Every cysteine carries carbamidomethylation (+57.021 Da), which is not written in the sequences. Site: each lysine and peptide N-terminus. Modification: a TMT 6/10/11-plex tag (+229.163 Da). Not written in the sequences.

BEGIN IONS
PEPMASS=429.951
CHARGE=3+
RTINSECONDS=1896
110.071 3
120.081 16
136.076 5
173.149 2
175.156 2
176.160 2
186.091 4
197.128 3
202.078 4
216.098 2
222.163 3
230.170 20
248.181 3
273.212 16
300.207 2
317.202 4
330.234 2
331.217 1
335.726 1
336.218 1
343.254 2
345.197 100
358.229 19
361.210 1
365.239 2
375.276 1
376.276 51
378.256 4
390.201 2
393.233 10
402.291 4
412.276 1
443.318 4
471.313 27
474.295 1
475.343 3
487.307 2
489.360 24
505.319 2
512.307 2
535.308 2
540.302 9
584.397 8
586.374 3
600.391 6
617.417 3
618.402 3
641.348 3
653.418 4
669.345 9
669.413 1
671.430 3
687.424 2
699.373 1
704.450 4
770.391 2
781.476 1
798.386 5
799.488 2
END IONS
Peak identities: {"cleaved tag": 230.17, "a1": 330.23, "b1": 358.23, "y1": 376.28, "a2": 443.32, "b2": 471.31, "y2": 489.36, "b3": 584.40, "y3-17": 600.39, "y3": 617.42, "b4-18": 653.42, "b4": 671.43, "y4-17": 687.42, "y4": 704.45, "b5-18": 781.48, "b5": 799.49}
Interpretation: QILSQLK
Probability correct: 90%
Modifications: only the fixed ones
Explained intensity: 42%
Bond coverage: 6 of 6
Neutral mass: 1286.831 Da

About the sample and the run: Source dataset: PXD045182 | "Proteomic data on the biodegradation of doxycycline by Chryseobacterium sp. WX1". Species sampled: Chryseobacterium sp. P567. The sample: strain: WX1; material: cells; time: 24 h; medium: doxycycline degradation medium. Digest: trypsin. MS2 spectra: HCD, acquired on Orbitrap Exploris 480.